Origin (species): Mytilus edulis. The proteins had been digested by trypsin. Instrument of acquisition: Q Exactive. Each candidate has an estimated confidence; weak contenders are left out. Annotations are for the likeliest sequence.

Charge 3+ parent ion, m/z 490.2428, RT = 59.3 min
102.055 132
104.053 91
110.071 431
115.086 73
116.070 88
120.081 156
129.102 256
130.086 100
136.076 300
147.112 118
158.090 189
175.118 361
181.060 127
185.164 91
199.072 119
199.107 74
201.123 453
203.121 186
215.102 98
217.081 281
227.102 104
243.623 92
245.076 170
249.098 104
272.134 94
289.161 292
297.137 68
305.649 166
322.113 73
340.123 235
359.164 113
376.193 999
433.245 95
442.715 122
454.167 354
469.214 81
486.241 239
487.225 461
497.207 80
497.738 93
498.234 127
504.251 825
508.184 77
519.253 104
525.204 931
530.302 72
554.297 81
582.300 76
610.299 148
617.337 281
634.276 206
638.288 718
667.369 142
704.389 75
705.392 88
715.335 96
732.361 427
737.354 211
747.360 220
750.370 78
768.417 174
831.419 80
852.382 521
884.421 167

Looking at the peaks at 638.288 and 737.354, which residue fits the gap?
The peaks are 99.066 apart, matching valine (V) with residue mass 99.068.

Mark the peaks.
y1 +R 175.118 | y3 +GG 289.161 | y4 +S 376.193 | y5 +Q 504.251 | y6 +I 617.337 | y7 +D 732.361 | b3 +DSH 340.123 | b4 +N 454.167 | b5 +A 525.204 | b6 +L 638.288 | b7 +V 737.354 | b8 +D 852.382 | y1-NH3 158.090 | y3-NH3 272.134 | y4-NH3 359.164 | y5-H2O 486.241 | y5-NH3 487.225 | y5-H2O 2+ 243.623 | y7-NH3 715.335 | b3-H2O 322.113 | a5 497.207 | int. VD 215.102 | Imm-H 110.071

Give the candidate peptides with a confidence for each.
DSHNALVDIQSGGR
Reliability: firm, 99%